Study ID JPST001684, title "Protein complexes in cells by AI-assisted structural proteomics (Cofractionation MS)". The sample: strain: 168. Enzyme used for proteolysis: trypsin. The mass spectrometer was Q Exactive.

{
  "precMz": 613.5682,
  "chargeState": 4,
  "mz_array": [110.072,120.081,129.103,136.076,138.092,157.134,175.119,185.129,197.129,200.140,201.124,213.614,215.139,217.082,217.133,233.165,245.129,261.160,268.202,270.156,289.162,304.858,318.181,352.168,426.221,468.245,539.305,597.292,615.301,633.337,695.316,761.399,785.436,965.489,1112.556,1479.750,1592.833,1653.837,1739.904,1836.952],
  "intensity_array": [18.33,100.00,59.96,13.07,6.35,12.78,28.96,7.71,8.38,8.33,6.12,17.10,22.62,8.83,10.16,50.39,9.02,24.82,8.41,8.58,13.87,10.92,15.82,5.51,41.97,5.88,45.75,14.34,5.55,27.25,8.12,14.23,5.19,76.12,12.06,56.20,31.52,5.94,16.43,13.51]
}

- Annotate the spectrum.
  175.12 y1, 289.16 y2, 426.22 y3, 213.61 y3(2+), 539.31 y4, 270.16 y4(2+), 785.44 y6, 1479.75 y11, 1592.83 y12, 1739.90 y13, 1836.95 y14, 615.30 b5, 468.25 b4-H2O, 597.29 b5-H2O, 215.14 a2, 217.13 int(PF-CO), 233.17 int(FI-CO), 245.13 int(PF), 261.16 int(FI), 110.07 imm. H, 120.08 imm. F

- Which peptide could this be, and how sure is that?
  {"ELKDEPFIFFREDFVLHNR": "high, 99%"}

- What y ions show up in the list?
  y1, y2, y3, y4, y6, y11, y12, y13 and y14.